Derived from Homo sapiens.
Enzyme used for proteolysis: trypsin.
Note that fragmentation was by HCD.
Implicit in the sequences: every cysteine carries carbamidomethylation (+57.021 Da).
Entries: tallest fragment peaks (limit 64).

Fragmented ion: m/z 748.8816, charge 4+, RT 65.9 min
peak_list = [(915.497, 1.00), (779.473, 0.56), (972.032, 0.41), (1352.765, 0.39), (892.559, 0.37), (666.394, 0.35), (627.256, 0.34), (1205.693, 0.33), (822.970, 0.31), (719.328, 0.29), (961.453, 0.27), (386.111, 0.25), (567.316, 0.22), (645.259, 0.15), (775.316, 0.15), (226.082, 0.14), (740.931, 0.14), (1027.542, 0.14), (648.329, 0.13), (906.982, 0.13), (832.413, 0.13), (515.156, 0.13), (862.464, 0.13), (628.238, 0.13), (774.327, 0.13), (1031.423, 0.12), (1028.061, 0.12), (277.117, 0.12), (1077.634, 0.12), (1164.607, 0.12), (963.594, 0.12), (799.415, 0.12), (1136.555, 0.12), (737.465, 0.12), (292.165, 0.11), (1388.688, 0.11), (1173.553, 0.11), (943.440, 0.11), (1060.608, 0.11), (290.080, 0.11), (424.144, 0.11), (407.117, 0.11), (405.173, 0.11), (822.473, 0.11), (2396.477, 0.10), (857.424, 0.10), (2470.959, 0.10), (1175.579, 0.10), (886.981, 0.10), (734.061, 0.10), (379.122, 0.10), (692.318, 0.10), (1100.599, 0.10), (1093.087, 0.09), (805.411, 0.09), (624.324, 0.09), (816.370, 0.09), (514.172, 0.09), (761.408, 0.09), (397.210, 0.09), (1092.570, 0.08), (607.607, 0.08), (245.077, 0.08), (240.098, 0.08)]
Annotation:
  567.316 y4
  666.394 y5
  779.473 y6
  892.559 y7
  963.594 y8
  1077.634 y9
  1205.693 y10
  1352.765 y11
  740.931 y12^2+
  822.473 y13^2+
  886.981 y14^2+
  915.497 y15^2+
  972.032 y16^2+
  1100.599 y18^2+
  734.061 y18^3+
  645.259 b5
  1060.608 y9-NH3
  906.982 y15-NH3^2+
  1027.542 y17-NH3^2+
  226.082 b2-NH3
  386.111 b3-NH3
  514.172 b4-H2O
  515.156 b4-NH3
  627.256 b5-H2O
  628.238 b5-NH3
  774.327 b6-H2O
  775.316 b6-NH3
  1031.423 b8-H2O
  277.117 internal-FE
  290.080 internal-CE
  292.165 internal-YK
  405.173 internal-FEQ
  822.970 y13^2+ isotope
Suggested sequence: QNCELFEQLGEYKFQNALLVRYTK at M+1 (90%)
Explained intensity: 67% | Cleavages seen: 15 of 23 | Species: Homo sapiens | Neutral mass: 2991.497 Da (M+1 peak) | Stretches of unproven order: Q1-L5, E7-Q8, R21-K24